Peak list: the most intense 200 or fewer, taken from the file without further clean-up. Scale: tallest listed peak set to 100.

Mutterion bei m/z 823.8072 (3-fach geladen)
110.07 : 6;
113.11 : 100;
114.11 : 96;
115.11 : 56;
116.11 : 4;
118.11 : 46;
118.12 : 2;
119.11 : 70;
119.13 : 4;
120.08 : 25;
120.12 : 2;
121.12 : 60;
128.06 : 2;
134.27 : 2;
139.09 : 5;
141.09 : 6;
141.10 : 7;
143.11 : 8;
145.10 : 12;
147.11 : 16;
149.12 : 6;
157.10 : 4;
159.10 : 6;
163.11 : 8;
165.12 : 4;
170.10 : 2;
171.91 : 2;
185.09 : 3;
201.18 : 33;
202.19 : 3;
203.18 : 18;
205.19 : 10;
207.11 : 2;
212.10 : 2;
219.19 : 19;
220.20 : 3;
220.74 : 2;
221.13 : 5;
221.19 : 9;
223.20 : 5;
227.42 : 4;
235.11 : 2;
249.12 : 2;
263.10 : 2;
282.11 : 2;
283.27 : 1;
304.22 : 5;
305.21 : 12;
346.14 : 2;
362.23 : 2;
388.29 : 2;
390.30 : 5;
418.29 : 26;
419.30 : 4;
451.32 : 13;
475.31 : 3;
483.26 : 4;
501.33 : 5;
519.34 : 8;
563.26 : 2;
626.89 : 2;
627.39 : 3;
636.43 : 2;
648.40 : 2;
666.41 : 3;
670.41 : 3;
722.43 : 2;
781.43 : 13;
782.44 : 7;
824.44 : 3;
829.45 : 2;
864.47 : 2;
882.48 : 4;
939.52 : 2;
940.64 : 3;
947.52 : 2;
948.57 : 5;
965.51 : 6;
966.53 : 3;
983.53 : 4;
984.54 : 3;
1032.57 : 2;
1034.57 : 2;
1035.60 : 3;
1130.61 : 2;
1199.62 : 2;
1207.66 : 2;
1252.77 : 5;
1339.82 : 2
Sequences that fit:
1. [+304.2054]-LTFDTTFSPNTGK[+304.2054]K[+304.2054] - 99%
Modified residues: an iTRAQ 8-plex tag on the N-terminus, an iTRAQ 8-plex tag on K13 and an iTRAQ 8-plex tag on K14
Elemental formula: C91[13C]21H181N26[15N]3O32
Calculated monoisotopic mass: 2468.4043 Da
Explained intensity: 66%
Measured neutral mass: 2468.400 Da
Order not shown by the fragments: P9-T11, G12-K13
What each peak is:
113.11	reporter ion
114.11	reporter ion
115.11	reporter ion
116.11	reporter ion
118.11	reporter ion
118.12	reporter ion
119.11	reporter ion
120.12	reporter ion
121.12	reporter ion
305.21	whole tag
390.30	a1
418.29	b1
419.30	b1 iso1
451.32	y1
501.33	b2-H2O
519.34	b2
626.89	y6++
627.39	y6++ iso1
648.40	b3-H2O
666.41	b3
670.41	y7++
781.43	b4
782.44	b4 iso1
864.47	b5-H2O
882.48	b5
940.64	y3
965.51	b6-H2O
983.53	b6
984.54	b6 iso1
1130.61	b7
1199.62	b8-H2O
1252.77	y6
1339.82	y7

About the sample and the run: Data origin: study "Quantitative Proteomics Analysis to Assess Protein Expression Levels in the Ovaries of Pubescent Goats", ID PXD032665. Organism(s): Capra hircus. Sample conditions: strain: Anhui white goat; material: ovary; itraq mix: prepubertal and pubertal ovaries. Cleaved with trypsin. The mass spectrometer used for acquisition was Q Exactive HF.